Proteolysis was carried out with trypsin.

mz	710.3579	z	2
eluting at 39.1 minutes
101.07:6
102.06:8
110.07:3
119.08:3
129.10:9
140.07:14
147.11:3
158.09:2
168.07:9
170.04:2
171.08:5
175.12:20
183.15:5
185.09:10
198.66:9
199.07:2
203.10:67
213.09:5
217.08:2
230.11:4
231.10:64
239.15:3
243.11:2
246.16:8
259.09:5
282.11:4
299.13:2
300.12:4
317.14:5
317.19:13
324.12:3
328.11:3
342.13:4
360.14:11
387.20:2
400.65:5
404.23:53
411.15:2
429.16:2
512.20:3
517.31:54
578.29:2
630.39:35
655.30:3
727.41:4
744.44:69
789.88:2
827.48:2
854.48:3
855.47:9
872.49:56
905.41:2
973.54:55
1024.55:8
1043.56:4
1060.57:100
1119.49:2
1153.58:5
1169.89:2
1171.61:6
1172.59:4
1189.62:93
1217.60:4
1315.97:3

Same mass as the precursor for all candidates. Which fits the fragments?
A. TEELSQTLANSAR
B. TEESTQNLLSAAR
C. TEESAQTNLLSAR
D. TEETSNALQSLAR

Result: B, TEESTQNLLSAAR. Ion types: b and y; matched: 6 for A, 13 for B, 7 for C and 7 for D.

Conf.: 99%
Peak labels:
- Q immonium, 101.07
- E immonium, 102.06
- y1-17, 158.09
- y1, 175.12
- int. ES-18, 199.07
- a2, 203.10
- b2-18, 213.09
- int. ES, 217.08
- int. TQ, 230.11
- b2, 231.10
- int. QN, 243.11
- y2, 246.16
- int. EE, 259.09
- int. STQ-18, 299.13
- int. STQ, 317.14
- y3, 317.19
- b3-18, 342.13
- b3, 360.14
- y4-17, 387.20
- y4, 404.23
- b4-18, 429.16
- y5, 517.31
- y6, 630.39
- y7-17, 727.41
- y7, 744.44
- y8-18, 854.48
- y8-17, 855.47
- y8, 872.49
- y9, 973.54
- y10-17, 1043.56
- y10, 1060.57
- y11-18, 1171.61
- y11-17, 1172.59
- y11, 1189.62